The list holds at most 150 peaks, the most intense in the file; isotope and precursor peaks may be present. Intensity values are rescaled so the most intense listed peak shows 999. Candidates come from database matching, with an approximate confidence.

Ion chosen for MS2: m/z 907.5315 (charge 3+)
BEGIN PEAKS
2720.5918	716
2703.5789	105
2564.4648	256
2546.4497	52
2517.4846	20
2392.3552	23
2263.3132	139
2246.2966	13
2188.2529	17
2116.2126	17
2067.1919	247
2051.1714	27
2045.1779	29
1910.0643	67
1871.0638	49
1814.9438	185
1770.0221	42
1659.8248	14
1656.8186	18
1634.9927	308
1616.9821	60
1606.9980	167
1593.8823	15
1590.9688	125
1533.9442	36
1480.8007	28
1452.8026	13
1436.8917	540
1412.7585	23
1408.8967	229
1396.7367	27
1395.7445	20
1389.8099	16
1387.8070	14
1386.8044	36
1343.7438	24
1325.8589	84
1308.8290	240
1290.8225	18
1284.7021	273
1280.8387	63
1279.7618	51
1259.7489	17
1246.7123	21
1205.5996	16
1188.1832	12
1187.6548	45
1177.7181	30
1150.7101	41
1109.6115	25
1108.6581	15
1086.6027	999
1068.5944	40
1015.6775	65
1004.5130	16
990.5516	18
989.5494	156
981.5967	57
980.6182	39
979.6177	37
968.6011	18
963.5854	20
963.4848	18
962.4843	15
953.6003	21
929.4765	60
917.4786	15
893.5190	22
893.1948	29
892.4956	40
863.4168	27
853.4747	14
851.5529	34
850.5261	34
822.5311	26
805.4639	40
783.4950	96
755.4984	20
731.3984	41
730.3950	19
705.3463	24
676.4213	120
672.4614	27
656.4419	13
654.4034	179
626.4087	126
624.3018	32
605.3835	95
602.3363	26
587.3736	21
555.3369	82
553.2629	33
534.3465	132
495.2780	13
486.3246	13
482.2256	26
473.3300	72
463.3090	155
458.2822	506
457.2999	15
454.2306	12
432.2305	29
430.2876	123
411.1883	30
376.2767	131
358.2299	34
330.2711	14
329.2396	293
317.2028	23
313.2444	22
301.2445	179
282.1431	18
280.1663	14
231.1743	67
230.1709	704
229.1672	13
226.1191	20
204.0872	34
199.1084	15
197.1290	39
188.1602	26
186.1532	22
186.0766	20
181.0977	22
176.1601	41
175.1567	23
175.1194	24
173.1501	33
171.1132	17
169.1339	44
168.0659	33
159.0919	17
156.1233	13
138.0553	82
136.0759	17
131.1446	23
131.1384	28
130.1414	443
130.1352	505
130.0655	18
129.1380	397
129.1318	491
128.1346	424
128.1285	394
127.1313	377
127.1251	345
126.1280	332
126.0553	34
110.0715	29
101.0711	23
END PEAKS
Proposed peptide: [TMT6plex]-VEPVPVTK[TMT6plex]QPTPPSEAAASK[TMT6plex] (high, 99%)
Mods: a TMT 6/10/11-plex tag on the N-terminus, a TMT 6/10/11-plex tag on K8 and a TMT 6/10/11-plex tag on K20
Theoretical neutral mass: 2719.5729 Da
Explained intensity: 81%
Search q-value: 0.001
From protein: Kinectin (KTN1, Q86UP2)
Explained peaks: y9 = 1086.6027 | parent = 2720.5918 | tag ion = 230.1709 | b9 = 1436.8917 | b2 = 458.2822 | reporter = 130.1352 | reporter = 129.1318 | reporter = 130.1414 | reporter = 128.1346 | reporter = 129.1380 | reporter = 128.1285 | reporter = 127.1313 | reporter = 127.1251 | reporter = 126.1280 | b11 = 1634.9927 | b1 = 329.2396 | y11 = 1284.7021 | y16 = 2067.1919 | b8 = 1308.8290 | a9 = 1408.8967 | b4 = 654.4034 | a1 = 301.2445 | a11 = 1606.9980 | y8 = 989.5494 | y2 = 463.3090 | y18 = 2263.3132 | y3 = 534.3465 | y1 = 376.2767 | a4 = 626.4087 | a2 = 430.2876 | y5 = 676.4213 | internal-PVTK[TMT6plex]Q = 783.4950 | y4 = 605.3835 | b3 = 555.3369 | tag ion+i = 231.1743 | a8 = 1280.8387 | b11-18 = 1616.9821 | y14 = 1871.0638 | y10 = 1187.6548 | internal-PV-28 = 169.1339 | y13 = 1770.0221 | y6 = 805.4639 | y7 = 892.4956 | y9-18 = 1068.5944 | internal-PV = 197.1290 | b10 = 1533.9442 | internal-PVPVTK[TMT6plex] = 851.5529 | b6 = 850.5261 | internal-PPSEAA = 553.2629 | internal-PPSE = 411.1883 | b15 = 2045.1779 | reporter = 131.1384 | y12-17+i = 1396.7367 | a6 = 822.5311 | internal-PPSEA = 482.2256 | y19 = 2392.3552 | y12 = 1412.7585 | immonium Q = 101.0711 | reporter = 131.1446 | internal-PT-18 = 181.0977 | y4-18 = 587.3736 | y12-17 = 1395.7445 | internal-QP = 226.1191 | internal-PPS = 282.1431 | y8+i = 990.5516 | b8-18 = 1290.8225 | b16 = 2116.2126 | internal-PT-28 = 171.1132 | internal-PT = 199.1084 | y18-17 = 2246.2966 | internal-K[TMT6plex]Q = 486.3246 | y8(2+) = 495.2780

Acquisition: Sample: Homo sapiens. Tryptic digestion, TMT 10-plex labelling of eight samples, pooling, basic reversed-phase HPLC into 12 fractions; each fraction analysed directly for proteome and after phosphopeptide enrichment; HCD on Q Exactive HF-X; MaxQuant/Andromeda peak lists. The sample: strain: iPSC line with NKX2-1 GFP and SFTPC tdTomato reporters; material: iPSC-derived alveolar epithelial type 2 cells; genotype: doxycycline-inducible KRAS G12D in AAVS1; extract: whole proteome; tmt mix: doxycycline vs vehicle. Protein cleavage by trypsin. Spectra were acquired on Q Exactive HF-X. These are deconvoluted peaks, so an ion of higher charge, the precursor included, can appear at its 1+ m/z.